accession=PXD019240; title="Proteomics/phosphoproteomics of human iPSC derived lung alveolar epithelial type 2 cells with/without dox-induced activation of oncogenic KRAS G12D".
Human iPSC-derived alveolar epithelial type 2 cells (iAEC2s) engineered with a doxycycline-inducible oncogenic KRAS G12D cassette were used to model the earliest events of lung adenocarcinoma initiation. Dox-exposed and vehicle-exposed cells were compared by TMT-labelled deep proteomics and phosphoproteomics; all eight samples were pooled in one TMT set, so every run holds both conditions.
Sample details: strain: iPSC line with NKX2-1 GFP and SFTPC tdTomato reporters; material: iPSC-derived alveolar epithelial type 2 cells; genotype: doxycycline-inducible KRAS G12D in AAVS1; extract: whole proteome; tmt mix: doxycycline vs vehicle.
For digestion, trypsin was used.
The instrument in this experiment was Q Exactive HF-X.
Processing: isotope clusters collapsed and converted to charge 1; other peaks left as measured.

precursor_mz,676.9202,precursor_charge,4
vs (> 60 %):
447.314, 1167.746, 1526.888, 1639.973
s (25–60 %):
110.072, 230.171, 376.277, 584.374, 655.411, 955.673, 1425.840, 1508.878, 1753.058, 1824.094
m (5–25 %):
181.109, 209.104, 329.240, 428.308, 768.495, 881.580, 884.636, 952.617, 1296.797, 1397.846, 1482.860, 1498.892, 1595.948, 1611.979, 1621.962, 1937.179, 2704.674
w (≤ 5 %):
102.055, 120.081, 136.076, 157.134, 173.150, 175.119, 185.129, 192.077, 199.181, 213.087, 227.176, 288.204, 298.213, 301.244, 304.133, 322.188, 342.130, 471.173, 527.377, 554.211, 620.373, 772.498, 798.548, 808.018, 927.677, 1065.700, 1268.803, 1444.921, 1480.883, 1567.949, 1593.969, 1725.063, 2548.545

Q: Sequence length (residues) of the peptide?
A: 19 residues in total.

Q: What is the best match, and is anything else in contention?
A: (tmt)-VVVK(tmt)APDEETLIALLAHAK(tmt) (confident, 99%)

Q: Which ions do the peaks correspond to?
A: 102.055 E immonium, 110.072 H immonium, 157.134 internal IA-CO, 181.109 internal AH-CO, 185.129 internal IA, 199.181 internal LI-CO, 209.104 internal AH, 213.087 internal PD, 227.176 internal LI, 230.171 cleaved tag, 298.213 internal LIA, 301.244 a1, 322.188 internal LAH, 329.240 b1, 342.130 internal PDE, 376.277 y1, 428.308 b2, 447.314 y2, 471.173 internal PDEE, 527.377 b3, 584.374 y3, 655.411 y4, 768.495 y5, 881.580 y6, 884.636 b4, 927.677 a5, 952.617 y7, 955.673 b5, 1065.700 y8, 1167.746 b7, 1268.803 a8, 1296.797 b8, 1397.846 a9, 1425.840 b9, 1498.892 a10, 1508.878 b10-H2O, 1526.888 b10, 1611.979 a11, 1621.962 b11-H2O, 1639.973 b11, 1725.063 a12, 1753.058 b12, 1824.094 b13, 1937.179 b14, 2704.674 precursor

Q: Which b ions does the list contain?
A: b1, b2, b3, b4, b5, b7, b8, b9, b10, b11, b12, b13 and b14.

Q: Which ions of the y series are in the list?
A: y1, y2, y3, y4, y5, y6, y7 and y8.

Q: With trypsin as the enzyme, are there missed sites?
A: 1 missed, following K4.